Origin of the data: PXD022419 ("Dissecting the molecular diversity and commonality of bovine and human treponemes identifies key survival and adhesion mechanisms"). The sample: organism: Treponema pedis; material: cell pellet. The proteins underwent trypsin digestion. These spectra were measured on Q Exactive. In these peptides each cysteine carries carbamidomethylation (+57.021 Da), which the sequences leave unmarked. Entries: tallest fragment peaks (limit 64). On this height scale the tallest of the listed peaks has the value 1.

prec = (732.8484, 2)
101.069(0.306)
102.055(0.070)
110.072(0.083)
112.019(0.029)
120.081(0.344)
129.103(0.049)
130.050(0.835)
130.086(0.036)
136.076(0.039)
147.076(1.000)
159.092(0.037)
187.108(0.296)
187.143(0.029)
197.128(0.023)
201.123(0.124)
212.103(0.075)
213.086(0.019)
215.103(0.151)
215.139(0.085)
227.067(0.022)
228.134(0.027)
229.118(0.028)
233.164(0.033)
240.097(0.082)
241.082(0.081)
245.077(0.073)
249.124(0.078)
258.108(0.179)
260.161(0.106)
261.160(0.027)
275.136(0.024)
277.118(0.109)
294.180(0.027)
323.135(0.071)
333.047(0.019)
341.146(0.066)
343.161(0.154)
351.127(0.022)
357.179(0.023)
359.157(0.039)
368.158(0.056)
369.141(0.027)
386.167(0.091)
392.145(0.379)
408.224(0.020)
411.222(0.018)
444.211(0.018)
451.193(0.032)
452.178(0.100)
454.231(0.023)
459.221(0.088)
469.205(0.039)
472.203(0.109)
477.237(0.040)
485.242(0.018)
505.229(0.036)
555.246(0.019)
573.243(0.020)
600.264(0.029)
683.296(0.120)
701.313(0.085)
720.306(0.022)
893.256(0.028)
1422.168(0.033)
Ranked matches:
* DVQEQTIFEDIQ 99%
Modifications: none
Chemical formula: C63H97N15O25
Error: +2.9 ppm
Intensity explained: 77%
From protein: Betaine reductase complex component B subunitgamma (TPE_0061, S6A7R8)
Stretches of unproven order: D1-V2, I7-D10
Marked peaks: y1 147.076 | y2 260.161 | b2 215.103 | b3 343.161 | b4 472.203 | b5 600.264 | b6 701.313 | y1-17 130.050 | y3-18 357.179 | b6-18 683.296 | a2 187.108 | a4 444.211 | int. TI-28 187.143 | int. TI-18 197.128 | int. DI-28 201.123 | int. TI 215.139 | int. ED-18 227.067 | int. VQ 228.134 | int. DI 229.118 | int. IF-28 233.164 | int. QE-18 240.097 | int. ED 245.077 | int. FE-28 249.124 | int. QE 258.108 | int. IF 261.160 | int. FE 277.118 | int. EQT-18 341.146 | int. EQT 359.157 | int. QEQ-18 368.158 | int. QEQ 386.167 | int. FED 392.145 | int. IFED 505.229 | immonium E 102.055 | immonium F 120.081